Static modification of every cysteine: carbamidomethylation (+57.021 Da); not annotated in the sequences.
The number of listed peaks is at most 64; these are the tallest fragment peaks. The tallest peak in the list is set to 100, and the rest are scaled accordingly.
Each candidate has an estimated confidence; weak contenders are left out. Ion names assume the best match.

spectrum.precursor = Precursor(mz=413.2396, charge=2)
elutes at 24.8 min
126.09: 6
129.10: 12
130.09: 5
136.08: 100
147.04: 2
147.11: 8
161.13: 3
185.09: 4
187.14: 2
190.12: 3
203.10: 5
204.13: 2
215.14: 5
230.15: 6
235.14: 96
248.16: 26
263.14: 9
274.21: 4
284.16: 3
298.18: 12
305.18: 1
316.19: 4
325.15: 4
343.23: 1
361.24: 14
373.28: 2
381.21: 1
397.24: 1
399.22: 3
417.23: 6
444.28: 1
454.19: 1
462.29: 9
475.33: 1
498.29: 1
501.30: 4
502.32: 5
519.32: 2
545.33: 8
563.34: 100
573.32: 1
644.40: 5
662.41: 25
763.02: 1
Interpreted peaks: y1-H2O (129.10); y1-NH3 (130.09); Imm-Y (136.08); y1 (147.11); internal TT-H2O (185.09); internal TL-CO (187.14); internal TT (203.10); internal TL (215.14); y2-H2O (230.15); a2 (235.14); y2 (248.16); b2 (263.14); internal TTL-H2O (298.18); internal TTL (316.19); y3-H2O (343.23); y3 (361.24); internal TTLT (417.23); y4-H2O (444.28); y4 (462.29); y5-H2O (545.33); y5 (563.34); y6-H2O (644.40); y6 (662.41)
Candidate sequences:
1. YVTTLTK, 0.99
Precursor mass error: +0.3 ppm
Bonds covered: 6 of 6
Species: Plasmodium falciparum
Neutral mass: 824.465 Da
Order not fixed by the main ion series: none

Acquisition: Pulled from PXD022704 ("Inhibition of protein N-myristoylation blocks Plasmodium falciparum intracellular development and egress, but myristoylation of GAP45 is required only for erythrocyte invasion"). Material from Plasmodium falciparum 3D7 was analysed. Experimental condition: strain: 3D7; material: schizont-stage parasites (saponin-lysed infected erythrocytes); treatment: vehicle (DMSO); time: 11 hours labelling, 34 to 45 hours post-invasion; medium: RPMI 1640 with Albumax II; extract: YnMyr-labelled proteins, neutravidin enriched. Peptides were produced with trypsin as the protease. Acquired on Q Exactive.